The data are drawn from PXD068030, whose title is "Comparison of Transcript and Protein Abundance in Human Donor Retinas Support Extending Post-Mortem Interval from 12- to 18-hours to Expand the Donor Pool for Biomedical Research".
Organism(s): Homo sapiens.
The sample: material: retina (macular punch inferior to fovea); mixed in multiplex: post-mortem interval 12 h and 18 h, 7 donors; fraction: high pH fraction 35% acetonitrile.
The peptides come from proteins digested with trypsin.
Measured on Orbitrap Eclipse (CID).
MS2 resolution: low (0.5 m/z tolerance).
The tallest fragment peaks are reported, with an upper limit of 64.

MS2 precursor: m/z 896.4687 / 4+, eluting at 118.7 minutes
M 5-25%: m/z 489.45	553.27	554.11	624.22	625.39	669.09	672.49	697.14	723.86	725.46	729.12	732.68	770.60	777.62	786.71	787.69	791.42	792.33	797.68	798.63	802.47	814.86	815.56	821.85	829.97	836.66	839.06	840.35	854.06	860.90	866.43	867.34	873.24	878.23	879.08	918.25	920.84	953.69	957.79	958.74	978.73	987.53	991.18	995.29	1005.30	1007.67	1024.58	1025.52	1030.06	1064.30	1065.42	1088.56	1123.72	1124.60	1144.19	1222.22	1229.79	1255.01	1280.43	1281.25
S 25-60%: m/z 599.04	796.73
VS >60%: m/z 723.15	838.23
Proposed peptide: [TMTpro]-TATAAEEFAFLM[Oxidation]QSLGWATLVGEITAGNLLH (0.90)
PTMs: a TMTpro tag on the N-terminus and oxidation on M12
Elemental formula: C156[13C]7H253N37[15N]2O49S
Theoretical neutral mass: 3581.8401 Da
Intensity explained: 32%
Backbone bonds with an ion: 8 of 30
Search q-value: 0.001
Taxon: Homo sapiens
Neutral mass: 3581.846 Da
Fragment assignments:
* 553.27 = y5
* 624.22 = y6
* 725.46 = y7
* 838.23 = y8
* 1024.58 = y10
* 1064.30 = y20++
* 1229.79 = y23++
* 995.29 = b16++
* 1280.43 = b21++
* 1123.72 = b18++ or y11
* 554.11 = y5 isotope
* 625.39 = y6 isotope
* 839.06 = y8 isotope
* 1025.52 = y10 isotope